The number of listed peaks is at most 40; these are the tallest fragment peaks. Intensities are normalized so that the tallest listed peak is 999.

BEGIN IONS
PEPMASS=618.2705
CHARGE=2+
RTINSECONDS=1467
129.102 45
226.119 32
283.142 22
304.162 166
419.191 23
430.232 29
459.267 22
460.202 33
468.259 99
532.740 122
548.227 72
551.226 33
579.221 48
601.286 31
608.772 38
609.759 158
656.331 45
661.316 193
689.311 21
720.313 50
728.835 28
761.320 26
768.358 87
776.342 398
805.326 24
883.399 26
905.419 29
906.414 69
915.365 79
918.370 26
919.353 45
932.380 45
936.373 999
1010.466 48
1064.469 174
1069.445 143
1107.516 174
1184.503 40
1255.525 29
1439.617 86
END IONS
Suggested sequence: GNKC[Carbamidomethyl]DLEDER (confident, 99%)
Mass error: +1.3 ppm
Fragment matches:
  283.142 b3-NH3
  304.162 y2
  419.191 y3
  460.202 b4
  532.740 y8^2
  548.227 y4
  609.759 parent-NH3^2
  661.316 y5
  776.342 y6
  918.370 y7-H2O
  919.353 y7-NH3
  932.380 b8
  936.373 y7
  1064.469 y8

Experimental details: Organism(s): Homo sapiens. Sample details: material: synovial tissue biopsy; clinical group: rheumatoid arthritis, lymphoid pathotype; treatment: none (treatment-naive); extract: total proteome. Digested with trypsin. Run on Q Exactive.